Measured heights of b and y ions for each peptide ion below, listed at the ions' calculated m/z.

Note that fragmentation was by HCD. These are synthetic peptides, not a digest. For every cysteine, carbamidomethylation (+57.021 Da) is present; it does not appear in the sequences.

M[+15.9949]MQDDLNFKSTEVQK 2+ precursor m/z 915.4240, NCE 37
(147.1128,39.1) y1 | (275.1714,57.6) y2 | (279.0832,65.2) b2 | (374.2398,50.0) y3 | (407.1417,55.4) b3 | (503.2824,26.1) y4 | (522.1687,18.5) b4 | (604.3301,39.1) y5 |
(637.1956,33.7) b5 | (691.3621,100.0) y6 | (819.4570,59.8) y7 | (864.3226,6.5) b7 | (966.5255,41.3) y8 | (1080.5684,52.2) y9 | (1193.6525,29.3) y10 | (1308.6794,23.9) y11 |
(1423.7063,21.7) y12

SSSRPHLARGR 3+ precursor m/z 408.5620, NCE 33
(175.0713,26.8) b2 | (175.1190,54.9) y1 | (232.1404,11.3) y2 | (286.6850,14.1) y5++ | (326.6617,23.9) b6++ | (355.2144,7.0) y6++ | (383.2037,14.1) b7++ | (403.7408,100.0) y7++ |
(418.2045,21.1) b4 | (418.7223,8.5) b8++ | (459.2786,12.7) y4 | (525.3074,15.5) y9++ | (568.8234,8.5) y10++ | (572.3627,7.0) y5 | (652.3162,32.4) b6 | (806.4744,8.5) y7

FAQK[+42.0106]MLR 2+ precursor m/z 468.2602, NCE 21
(175.1190,19.0) y1 | (219.1128,46.0) b2 | (288.2030,15.0) y2 | (347.1714,13.0) b3 | (359.2074,65.0) y5++ | (394.7260,30.0) y6++ | (419.2435,26.0) y3 | (517.2769,11.0) b4 |
(589.3490,51.0) y4 | (648.3174,6.0) b5 | (717.4076,100.0) y5 | (761.4014,7.0) b6 | (788.4447,33.0) y6